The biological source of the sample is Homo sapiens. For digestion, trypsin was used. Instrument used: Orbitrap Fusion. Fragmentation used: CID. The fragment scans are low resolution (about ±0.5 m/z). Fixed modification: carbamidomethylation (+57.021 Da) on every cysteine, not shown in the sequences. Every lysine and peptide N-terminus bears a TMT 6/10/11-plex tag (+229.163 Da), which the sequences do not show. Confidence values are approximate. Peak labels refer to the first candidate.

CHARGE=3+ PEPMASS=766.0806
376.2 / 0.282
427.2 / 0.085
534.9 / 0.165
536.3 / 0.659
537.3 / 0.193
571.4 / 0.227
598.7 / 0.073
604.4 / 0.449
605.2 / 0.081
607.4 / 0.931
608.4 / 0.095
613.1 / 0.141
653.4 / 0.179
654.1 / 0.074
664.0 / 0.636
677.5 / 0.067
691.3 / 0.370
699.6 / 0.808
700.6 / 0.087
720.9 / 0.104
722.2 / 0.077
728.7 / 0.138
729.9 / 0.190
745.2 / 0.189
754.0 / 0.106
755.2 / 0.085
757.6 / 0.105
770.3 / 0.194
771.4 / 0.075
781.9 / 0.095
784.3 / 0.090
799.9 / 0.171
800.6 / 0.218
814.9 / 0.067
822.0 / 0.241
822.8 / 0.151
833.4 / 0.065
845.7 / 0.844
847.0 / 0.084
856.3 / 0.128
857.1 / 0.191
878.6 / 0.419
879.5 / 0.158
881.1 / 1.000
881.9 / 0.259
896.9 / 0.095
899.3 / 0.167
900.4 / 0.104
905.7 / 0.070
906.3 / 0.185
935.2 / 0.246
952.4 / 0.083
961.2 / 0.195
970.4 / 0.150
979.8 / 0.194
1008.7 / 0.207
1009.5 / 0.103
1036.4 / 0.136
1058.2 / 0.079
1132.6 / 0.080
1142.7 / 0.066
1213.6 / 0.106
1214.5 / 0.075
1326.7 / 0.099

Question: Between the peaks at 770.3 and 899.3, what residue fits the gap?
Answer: The gap amounts to 129.0; the matching residue is glutamate (E) at residue mass 129.0.

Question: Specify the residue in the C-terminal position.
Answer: Lysine, written K.

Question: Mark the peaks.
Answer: 376.2 y1+ | 536.3 y2+ | 770.3 y4+ | 899.3 y5+ | 970.4 y6+ | 784.3 y12++ | 1142.7 b9+ | 1213.6 b10+ | 1326.7 b11+ | 664.0 b11++ | 699.6 b12++ | 845.7 b14++ | 881.1 b15++ | 961.2 b16++ | 607.4 y3+ or b10++ | 537.3 y2+ 13C | 771.4 y4+ 13C | 1214.5 b10+ 13C

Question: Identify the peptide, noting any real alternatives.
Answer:
- LTGVEGNLEALAEYACK - confident, 99%

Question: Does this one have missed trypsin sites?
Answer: Count: 0.

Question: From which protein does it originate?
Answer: Alpha-catulin (CTNNAL1, Q9UBT7), residues 423 to 439.

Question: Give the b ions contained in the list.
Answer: b9, b10, b11, b12, b14, b15 and b16.